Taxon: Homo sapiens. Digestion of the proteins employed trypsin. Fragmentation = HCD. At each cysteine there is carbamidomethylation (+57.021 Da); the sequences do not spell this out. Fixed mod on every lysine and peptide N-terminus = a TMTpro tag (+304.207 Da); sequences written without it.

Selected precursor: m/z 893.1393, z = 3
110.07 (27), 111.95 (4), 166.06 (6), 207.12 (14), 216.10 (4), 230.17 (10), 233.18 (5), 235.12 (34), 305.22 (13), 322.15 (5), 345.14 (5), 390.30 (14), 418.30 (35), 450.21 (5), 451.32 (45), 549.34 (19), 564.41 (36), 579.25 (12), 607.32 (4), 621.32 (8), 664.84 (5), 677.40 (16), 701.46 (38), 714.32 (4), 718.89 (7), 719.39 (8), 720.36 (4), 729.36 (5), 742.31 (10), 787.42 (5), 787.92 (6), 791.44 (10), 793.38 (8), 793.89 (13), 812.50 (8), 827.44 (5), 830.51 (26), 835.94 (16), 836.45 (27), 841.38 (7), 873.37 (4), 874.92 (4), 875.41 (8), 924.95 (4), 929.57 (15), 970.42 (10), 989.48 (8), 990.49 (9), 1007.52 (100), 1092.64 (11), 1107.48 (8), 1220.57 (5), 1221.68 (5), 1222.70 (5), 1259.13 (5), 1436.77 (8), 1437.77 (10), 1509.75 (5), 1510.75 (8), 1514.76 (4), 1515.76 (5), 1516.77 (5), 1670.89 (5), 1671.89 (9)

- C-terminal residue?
  It is lysine (K).

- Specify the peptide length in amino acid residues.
  17 amino acid residues.

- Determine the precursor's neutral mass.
  Multiplying (m/z − 1.00728) by 3 gives a neutral mass of 2676.396 Da.

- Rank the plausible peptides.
  IMQNTDPHSQEYVEHLK
Conf.: 0.99

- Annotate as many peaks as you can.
  451.32 -> y1+, 564.41 -> y2+, 701.46 -> y3+, 830.51 -> y4+, 929.57 -> y5+, 1092.64 -> y6+, 1221.68 -> y7+, 1436.77 -> y9+, 718.89 -> y9++, 787.42 -> y10++, 1670.89 -> y11+, 835.94 -> y11++, 418.30 -> b1+, 549.34 -> b2+, 677.40 -> b3+, 791.44 -> b4+, 1007.52 -> b6+, 621.32 -> b8++, 664.84 -> b9++, 793.38 -> b11++, 874.92 -> b12++, 812.50 -> y4-H2O+, 827.44 -> y11-NH3++, 990.49 -> b6-NH3+, 390.30 -> a1+, 207.12 -> internal PH-CO, 216.10 -> internal NT, 235.12 -> internal PH, 322.15 -> internal PHS, 345.14 -> internal SQE, 450.21 -> internal PHSQ, 579.25 -> internal PHSQE, 742.31 -> internal PHSQEY, 110.07 -> imm H, 305.22 -> cleaved tag, 719.39 -> y9++ iso1, 787.92 -> y10++ iso1, 793.89 -> b11++ iso1, 836.45 -> y11++ iso1, 875.41 -> b12++ iso1, 1437.77 -> y9+ iso1, 1671.89 -> y11+ iso1

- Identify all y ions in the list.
  y1, y2, y3, y4, y5, y6, y7, y9, y10 and y11.